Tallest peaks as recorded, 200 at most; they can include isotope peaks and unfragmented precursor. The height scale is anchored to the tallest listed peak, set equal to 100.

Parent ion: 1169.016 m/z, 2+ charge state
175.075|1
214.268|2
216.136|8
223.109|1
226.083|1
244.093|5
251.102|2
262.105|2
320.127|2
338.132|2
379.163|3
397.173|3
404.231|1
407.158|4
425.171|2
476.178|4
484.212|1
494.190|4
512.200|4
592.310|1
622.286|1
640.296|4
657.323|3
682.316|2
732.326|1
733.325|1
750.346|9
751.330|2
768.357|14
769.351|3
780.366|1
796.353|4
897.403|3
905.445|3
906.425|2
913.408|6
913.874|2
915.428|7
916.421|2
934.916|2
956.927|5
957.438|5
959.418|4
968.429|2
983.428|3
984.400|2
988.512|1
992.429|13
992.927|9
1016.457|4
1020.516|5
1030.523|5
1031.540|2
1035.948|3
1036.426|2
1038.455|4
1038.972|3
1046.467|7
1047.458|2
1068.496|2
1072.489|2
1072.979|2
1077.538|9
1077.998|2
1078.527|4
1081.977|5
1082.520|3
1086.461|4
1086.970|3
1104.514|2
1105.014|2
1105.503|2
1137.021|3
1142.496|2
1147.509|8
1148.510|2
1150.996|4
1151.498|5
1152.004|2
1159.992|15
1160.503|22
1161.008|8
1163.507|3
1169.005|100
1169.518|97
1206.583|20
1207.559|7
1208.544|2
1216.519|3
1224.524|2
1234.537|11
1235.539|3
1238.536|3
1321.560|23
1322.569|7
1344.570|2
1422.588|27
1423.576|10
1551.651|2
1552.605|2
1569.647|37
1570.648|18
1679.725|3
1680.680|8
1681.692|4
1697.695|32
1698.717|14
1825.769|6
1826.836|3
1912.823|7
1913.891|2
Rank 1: SSSYSKQFTSSTSYNRGDSTF, 99%
Molecular formula: C99H145N27O39 | Theoretical neutral mass: 2336.0193 Da | Matched intensity: 59% | Cleavages seen: 19 of 20
Annotation: 1169.005 is parent++, 1569.647 is y14+, 1422.588 is y13+, 1321.560 is y12+, 1160.503 is parent-H2O++ 13C, 1570.648 is y14+ 13C, 1159.992 is parent-H2O++, 768.357 is b7+, 992.429 is b18++, 1234.537 is y11+, 992.927 is b18++ 13C, 750.346 is b7-H2O+, 1147.509 is y10+, 1680.680 is y15-NH3+, 1161.008 is parent-H2O++ 13C2, 915.428 is b8+, 1046.467 is y9+, 1322.569 is y12+ 13C, 1912.823 is y17+, 913.408 is y16++, 1081.977 is y19++, 244.093 is b3-H2O+, 956.927 is y17++, 796.353 is y7+, 1016.457 is b9+, 959.418 is y8+, 1086.461 is b20++, 407.158 is b4-H2O+, 494.190 is b5-H2O+, 512.200 is b5+, 1038.455 is y18++, 640.296 is b6+, 1681.692 is y15-NH3+ 13C, 1086.970 is b20++ 13C, 1235.539 is y11+ 13C, 1035.948 is b19++, 1679.725 is y15-H2O+, 1216.519 is y11-H2O+, 983.428 is b18-H2O++, 397.173 is a4+, 897.403 is b8-H2O+, 262.105 is b3+, 682.316 is y6+, 425.171 is b4+, 1148.510 is y10+ 13C, 751.330 is b7-NH3+, 906.425 is b16++, 934.916 is b17++, 251.102 is SY internal, 1551.651 is y14-H2O+, 338.132 is SSY internal, 223.109 is SY-CO internal, 622.286 is b6-H2O+, 175.075 is b2+, 404.231 is KQF internal

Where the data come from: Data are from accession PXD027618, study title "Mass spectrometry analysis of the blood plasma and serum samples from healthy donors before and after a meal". Sample origin: Homo sapiens. Healthy donors gave serum before a meal and 3, 5, 7 and 9 h after a meal to follow how microbiota-derived (non-human) peptides in the bloodstream change over time after food intake. Serum peptidomes were searched against a combined human and human-microbiota protein database. Recorded for this sample: material: blood serum; clinical group: healthy; extract: endogenous peptides (below 10 kDa ultrafiltrate, C18 desalted). Measurement was carried out with no protease digestion. Data acquired on Q Exactive HF.